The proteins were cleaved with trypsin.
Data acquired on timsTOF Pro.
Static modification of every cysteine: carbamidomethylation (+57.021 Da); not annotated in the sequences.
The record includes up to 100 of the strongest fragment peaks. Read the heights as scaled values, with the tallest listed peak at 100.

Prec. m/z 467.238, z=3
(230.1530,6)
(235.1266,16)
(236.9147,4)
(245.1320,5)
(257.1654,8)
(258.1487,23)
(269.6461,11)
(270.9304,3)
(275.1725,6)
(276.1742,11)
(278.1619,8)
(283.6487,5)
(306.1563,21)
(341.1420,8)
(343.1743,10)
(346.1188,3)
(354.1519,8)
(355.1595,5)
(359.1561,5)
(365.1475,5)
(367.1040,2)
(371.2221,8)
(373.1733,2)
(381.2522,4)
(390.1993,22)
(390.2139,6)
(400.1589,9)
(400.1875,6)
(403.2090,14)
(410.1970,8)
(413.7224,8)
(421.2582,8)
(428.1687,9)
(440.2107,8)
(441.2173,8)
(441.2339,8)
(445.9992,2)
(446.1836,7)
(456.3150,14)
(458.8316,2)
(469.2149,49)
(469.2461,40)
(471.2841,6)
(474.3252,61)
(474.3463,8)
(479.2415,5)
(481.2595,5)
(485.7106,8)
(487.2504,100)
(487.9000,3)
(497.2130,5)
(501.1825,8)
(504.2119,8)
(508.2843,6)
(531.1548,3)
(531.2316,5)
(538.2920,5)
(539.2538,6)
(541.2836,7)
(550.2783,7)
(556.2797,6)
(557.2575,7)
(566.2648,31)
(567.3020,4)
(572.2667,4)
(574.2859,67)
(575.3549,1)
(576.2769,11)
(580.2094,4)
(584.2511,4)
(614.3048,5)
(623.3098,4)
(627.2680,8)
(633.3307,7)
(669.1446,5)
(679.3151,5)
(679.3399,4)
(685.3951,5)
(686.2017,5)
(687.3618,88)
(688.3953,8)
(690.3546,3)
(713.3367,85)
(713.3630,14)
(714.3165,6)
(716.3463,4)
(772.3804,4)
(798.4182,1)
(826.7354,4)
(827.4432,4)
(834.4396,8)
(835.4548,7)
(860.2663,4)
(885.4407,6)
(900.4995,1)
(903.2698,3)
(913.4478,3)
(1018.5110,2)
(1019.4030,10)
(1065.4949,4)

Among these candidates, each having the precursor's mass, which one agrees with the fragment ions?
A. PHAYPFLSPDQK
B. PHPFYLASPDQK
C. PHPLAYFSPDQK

A
Compare the matched b and y ions: 12 for A, 7 for B and 6 for C.

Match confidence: high
Fragment matches:
* 235.13 = y4-H2O++
* 258.15 = y2-NH3
* 275.17 = y2
* 278.16 = a3
* 306.16 = b3
* 373.17 = y3-NH3
* 390.20 = y3
* 413.72 = b7++
* 469.21 = b4
* 469.25 = y4-H2O
* 487.25 = y4
* 556.28 = y5-H2O
* 557.26 = y5-NH3
* 566.26 = b5
* 574.29 = y5
* 687.36 = y6
* 713.34 = b6
* 834.44 = y7
* 913.45 = b8